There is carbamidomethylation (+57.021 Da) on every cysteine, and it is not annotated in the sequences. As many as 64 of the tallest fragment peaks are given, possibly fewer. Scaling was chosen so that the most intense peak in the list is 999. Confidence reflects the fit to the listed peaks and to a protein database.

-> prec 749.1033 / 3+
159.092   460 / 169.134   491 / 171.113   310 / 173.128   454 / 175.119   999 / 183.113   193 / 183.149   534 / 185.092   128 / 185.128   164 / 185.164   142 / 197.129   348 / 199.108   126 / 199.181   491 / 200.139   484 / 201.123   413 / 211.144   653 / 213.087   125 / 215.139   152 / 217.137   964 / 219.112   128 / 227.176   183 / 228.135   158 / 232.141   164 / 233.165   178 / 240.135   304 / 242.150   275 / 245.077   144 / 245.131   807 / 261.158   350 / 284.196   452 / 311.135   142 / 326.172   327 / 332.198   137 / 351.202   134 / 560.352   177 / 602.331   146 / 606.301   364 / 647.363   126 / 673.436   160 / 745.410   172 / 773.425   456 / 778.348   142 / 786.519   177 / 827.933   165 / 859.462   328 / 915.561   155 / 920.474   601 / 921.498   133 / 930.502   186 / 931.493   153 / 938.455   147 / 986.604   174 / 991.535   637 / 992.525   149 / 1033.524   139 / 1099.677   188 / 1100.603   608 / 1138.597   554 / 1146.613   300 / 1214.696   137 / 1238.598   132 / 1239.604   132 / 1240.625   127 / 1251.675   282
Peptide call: YKGESVQGALILAELLSAVKR, 90%
PTMs: none | Formula: C101H173N27O30 | Monoisotopic mass: 2244.2842 Da | Error: +1.7 ppm | Share of listed intensity explained: 13% | Bond coverage: 8 of 20 | Protein match: Transmembrane protein 87A (TMEM87A, Q8NBN3) | Protein positions: 285-305 | Organism: Homo sapiens | Observed mass: 2244.288 Da | Order not shown by the fragments: Y1-L10, S17-K20
Matched peaks:
m/z 175.119: y1+
m/z 560.352: y5+
m/z 673.436: y6+
m/z 786.519: y7+
m/z 915.561: y8+
m/z 986.604: y9+
m/z 1099.677: y10+
m/z 1033.524: b10+
m/z 1146.613: b11+

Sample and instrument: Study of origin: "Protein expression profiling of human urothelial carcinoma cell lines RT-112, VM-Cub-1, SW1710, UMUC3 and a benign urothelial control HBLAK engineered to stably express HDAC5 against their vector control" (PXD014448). The sample comes from Homo sapiens. The sample: strain: HBLAK; material: cultured cells; genotype: empty vector control; health: benign urothelial; medium: CnT-Prime epithelial culture medium. Cleaved with trypsin. Measured on Q Exactive (HCD).